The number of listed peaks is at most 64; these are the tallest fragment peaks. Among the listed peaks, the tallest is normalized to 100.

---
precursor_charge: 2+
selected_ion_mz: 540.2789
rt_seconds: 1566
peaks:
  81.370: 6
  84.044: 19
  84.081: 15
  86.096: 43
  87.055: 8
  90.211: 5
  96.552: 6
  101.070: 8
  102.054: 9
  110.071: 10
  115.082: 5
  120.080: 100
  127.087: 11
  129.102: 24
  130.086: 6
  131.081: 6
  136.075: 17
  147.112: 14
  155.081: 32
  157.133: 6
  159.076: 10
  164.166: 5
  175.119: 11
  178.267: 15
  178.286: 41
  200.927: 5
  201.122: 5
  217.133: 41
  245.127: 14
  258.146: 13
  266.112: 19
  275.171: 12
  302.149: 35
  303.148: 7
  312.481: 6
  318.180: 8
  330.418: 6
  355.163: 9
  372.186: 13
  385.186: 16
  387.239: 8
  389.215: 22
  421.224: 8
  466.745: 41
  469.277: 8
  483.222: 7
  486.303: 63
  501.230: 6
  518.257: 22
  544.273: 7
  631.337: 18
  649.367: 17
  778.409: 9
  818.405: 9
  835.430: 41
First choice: FPGFLENQK (prob. 99%)
Mods: none; Chemical formula: C51H74N12O14; Monoisotopic mass: 1078.5447 Da; Error: -1.4 ppm; Cleavages seen: 8 of 8; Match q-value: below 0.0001; Specificity: one end was not made by the enzyme
Peak labels: y1 (147.11); y2 (275.17); y3 (389.22); y4 (518.26); y5 (631.34); y6 (778.41); y7 (835.43); y8 2+ (466.75); b2 (245.13); b3 (302.15); y1-H2O (129.10); y1-NH3 (130.09); y2-NH3 (258.15); y3-NH3 (372.19); y4-NH3 (501.23); y7-NH3 (818.41); a2 (217.13); PG-CO internal (127.09); PG internal (155.08); GFL internal (318.18); PGFLE internal (544.27); immonium E-H2O (84.04); immonium K-NH3 (84.08); immonium L/I (86.10); immonium N (87.06); immonium Q (101.07); immonium E (102.05); immonium F (120.08)

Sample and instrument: Sample species: Homo sapiens. Recorded for this sample: material: conditioned medium; strain: leader subpopulation. For digestion, trypsin was used. Measured on Thermo Orbitrap Fusion Lumos Tribrid (HCD).